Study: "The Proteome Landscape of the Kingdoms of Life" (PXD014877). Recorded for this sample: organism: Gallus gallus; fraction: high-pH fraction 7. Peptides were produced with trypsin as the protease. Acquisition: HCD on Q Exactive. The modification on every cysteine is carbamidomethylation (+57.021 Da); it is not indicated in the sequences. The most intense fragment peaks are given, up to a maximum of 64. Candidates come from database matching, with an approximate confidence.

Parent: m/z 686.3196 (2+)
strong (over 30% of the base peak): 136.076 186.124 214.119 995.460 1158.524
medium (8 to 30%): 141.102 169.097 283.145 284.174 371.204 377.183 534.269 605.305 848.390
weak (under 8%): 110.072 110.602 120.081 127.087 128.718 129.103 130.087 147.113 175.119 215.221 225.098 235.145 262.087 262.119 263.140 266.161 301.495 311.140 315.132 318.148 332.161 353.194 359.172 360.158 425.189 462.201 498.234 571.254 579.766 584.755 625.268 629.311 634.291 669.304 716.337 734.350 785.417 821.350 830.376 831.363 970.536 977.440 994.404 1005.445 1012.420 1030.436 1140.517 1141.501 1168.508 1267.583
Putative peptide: NVYFNEAYSHK
ID confidence: 99%
Competing matches: none found
PTMs: none; Molecular formula: C63H86N16O19; Monoisotopic mass: 1370.6255 Da; Error: -0.6 ppm
Fragment matches: 110.072 H immonium | 120.081 F immonium | 129.103 y1-H2O | 130.087 y1-NH3 | 136.076 Y immonium | 147.113 y1 | 186.124 a2 | 214.119 b2 | 225.098 int(SH) | 235.145 int(VY-CO) | 262.119 int(FN) | 263.140 int(VY) | 266.161 y2-H2O | 283.145 int(YF-CO) | 284.174 y2 | 311.140 int(YF) | 315.132 int(NEA) | 353.194 y3-H2O | 359.172 b3-H2O | 360.158 b3-NH3 | 371.204 y3 | 377.183 b3 | 462.201 int(FNEA) | 498.234 y8++ | 534.269 y4 | 571.254 y9-NH3++ | 579.766 y9++ | 605.305 y5 | 716.337 y6-H2O | 734.350 y6 | 821.350 b7-NH3 | 830.376 y7-H2O | 831.363 y7-NH3 | 848.390 y7 | 977.440 y8-H2O | 995.460 y8 | 1140.517 y9-H2O | 1141.501 y9-NH3 | 1158.524 y9